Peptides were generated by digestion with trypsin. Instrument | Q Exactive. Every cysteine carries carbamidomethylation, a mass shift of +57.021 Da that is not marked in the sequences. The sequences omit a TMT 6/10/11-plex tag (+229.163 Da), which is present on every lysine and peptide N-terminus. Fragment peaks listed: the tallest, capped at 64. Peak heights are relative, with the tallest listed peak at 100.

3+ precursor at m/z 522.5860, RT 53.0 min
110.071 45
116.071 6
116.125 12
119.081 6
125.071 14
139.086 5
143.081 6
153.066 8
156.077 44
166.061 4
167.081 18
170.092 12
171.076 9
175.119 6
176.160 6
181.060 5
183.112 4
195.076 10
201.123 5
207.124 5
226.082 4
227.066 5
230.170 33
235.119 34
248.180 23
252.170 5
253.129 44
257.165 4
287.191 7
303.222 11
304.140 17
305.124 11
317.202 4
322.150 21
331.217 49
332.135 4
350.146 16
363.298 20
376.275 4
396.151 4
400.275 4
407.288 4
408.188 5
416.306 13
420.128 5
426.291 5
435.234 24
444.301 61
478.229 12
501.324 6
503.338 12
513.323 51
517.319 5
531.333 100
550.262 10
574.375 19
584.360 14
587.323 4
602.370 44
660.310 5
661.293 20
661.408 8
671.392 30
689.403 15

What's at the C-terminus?
H = histidine.

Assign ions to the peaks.
156.077 is y1 +H, 253.129 is y2 +P, 420.128 is y3 +S(ph), 331.217 is b1 +T, 444.301 is b2 +L, 531.333 is b3 +S, 602.370 is b4 +A, 689.403 is b5 +S, 235.119 is y2-H2O, 322.150 is y3-H3PO4, 435.234 is y4-H3PO4, 550.262 is y5-H3PO4, 426.291 is b2-H2O, 513.323 is b3-H2O, 584.360 is b4-H2O, 671.392 is b5-H2O, 303.222 is a1, 416.306 is a2, 503.338 is a3, 574.375 is a4, 661.408 is a5, 183.112 is LS-H2O internal, 201.123 is LS internal, 110.071 is imm(H), 230.170 is cleaved tag

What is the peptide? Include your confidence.
TLSASTQDLS(ph)PH
ID confidence: very high, 99%